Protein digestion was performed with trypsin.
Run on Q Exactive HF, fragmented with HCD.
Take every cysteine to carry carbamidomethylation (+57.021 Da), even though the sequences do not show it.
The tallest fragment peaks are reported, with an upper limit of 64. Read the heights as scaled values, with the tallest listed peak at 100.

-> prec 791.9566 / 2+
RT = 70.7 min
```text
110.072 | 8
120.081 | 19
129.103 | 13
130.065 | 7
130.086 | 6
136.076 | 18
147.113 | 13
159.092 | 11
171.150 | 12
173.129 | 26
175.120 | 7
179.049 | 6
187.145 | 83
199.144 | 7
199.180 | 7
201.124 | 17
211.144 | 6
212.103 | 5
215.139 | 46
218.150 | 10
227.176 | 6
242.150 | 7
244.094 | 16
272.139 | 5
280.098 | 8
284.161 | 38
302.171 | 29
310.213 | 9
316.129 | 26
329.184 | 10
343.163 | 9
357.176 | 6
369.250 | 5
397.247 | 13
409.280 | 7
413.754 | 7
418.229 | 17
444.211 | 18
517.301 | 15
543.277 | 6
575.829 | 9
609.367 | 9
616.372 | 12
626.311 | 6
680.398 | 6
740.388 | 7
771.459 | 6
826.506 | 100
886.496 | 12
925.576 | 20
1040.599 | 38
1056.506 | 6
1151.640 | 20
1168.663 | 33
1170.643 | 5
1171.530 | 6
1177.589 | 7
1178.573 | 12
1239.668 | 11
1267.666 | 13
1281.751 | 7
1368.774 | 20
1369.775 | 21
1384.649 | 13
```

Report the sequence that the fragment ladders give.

The precursor at m/z 791.9566 with charge 2+ has a neutral mass of 1581.899 Da.

y-ion series, C-terminus onward, starting at 19.018 (water plus a proton):
y1 147.113: +128.095 = K
y2 218.150: +71.037 = A
y4 418.229: +200.079 = a gap that may be A + E (this step gives no order)
y5 517.301: +99.072 = V
y6 616.372: +99.071 = V
y8 826.506: +210.134 = a gap that may be L/I + P (this step gives no order)
y9 925.576: +99.070 = V
y10 1040.599: +115.023 = D
y11 1168.663: +128.064 = Q
y12 1281.751: +113.088 = L/I
y13 1368.774: +87.023 = S
The gap from the last y ion to the whole peptide (MH+) is 214.13, which corresponds to a gap that may be L/I + T (this step gives no order)

The b ions, taken from the N-terminus, build up from a proton (1.007):
b2 215.139: +214.132 = a gap that may be L/I + T (this step gives no order)
b3 302.171: +87.032 = S

Together the steps give <214.132>SLQDV<210.134>VV<200.079>AK, with each open stretch written as its mass. L stands for leucine or isoleucine, which have the same mass.

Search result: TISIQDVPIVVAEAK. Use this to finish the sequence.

The gap of 214.132 is TI, calculated 214.132.
The gap of 210.134 is PI, calculated 210.137.
The gap of 200.079 is AE, calculated 200.080.
Its calculated mass is 1581.898 Da, and the precursor gives 1581.899.

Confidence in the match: 0.99
Annotated peaks: 129.103: y1-H2O+ | 130.086: y1-NH3+ | 147.113: y1+ | 171.150: int(VV-CO) | 187.145: a2+ | 199.144: int(VV) | 201.124: y2-NH3+ | 211.144: int(PI) | 215.139: b2+ | 218.150: y2+ | 242.150: int(IQ) | 244.094: int(QD) | 284.161: b3-H2O+ | 302.171: b3+ | 310.213: int(VPI) | 329.184: y3-H2O+ | 343.163: int(QDV) | 357.176: int(IQD) | 397.247: b4-H2O+ | 409.280: int(VPIV) | 413.754: y8++ | 418.229: y4+ | 444.211: int(SIQD) | 517.301: y5+ | 575.829: y11-H2O++ | 609.367: int(PIVVAE) | 616.372: y6+ | 740.388: b7-NH3+ | 826.506: y8+ | 925.576: y9+ | 1040.599: y10+ | 1151.640: y11-NH3+ | 1168.663: y11+ | 1281.751: y12+ | 1368.774: y13+ | 1369.775: y13+ 13C